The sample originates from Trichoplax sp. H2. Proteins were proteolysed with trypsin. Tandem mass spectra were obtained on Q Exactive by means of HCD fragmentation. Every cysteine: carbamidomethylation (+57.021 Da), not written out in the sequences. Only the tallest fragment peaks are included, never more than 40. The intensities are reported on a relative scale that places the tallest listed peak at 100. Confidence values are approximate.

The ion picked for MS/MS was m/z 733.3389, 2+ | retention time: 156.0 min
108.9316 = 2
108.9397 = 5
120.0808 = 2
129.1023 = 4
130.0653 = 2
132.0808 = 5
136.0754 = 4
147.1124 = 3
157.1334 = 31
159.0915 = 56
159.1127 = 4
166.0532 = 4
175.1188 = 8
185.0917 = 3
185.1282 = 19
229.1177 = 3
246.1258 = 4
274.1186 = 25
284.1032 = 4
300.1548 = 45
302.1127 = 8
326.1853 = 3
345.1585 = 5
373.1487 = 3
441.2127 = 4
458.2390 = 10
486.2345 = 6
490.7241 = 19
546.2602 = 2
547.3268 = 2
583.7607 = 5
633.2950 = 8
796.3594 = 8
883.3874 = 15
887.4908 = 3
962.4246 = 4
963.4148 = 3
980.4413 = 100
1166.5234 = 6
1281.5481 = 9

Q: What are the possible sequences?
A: AIDWPSYSNQER
Estimated confidence: 0.99

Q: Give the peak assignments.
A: 980.4413 y8, 159.0915 immonium W, 300.1548 b3, 157.1334 a2, 274.1186 int DW-CO, 490.7241 y8++, 185.1282 b2, 883.3874 y7, 458.2390 a4, 1281.5481 y10, 302.1127 int DW, 175.1188 y1, 796.3594 y6, 633.2950 y5, 486.2345 b4, 1166.5234 y9, 583.7607 y9++, 962.4246 y8-H2O, 136.0754 immonium Y, 963.4148 y8-NH3, 185.0917 int PS, 229.1177 int ID, 546.2602 y4

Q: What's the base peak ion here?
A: The ion y8 gives the peak at m/z 980.4413; it corresponds to the last 8 residues (PSYSNQER), charge 1+.

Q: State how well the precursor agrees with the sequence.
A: The theoretical value, m/z 733.3390, yields a relative error of -0.1 ppm.

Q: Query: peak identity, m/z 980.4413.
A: It is y8 at m/z 980.4413: the last 8 residues (PSYSNQER), charge 1+.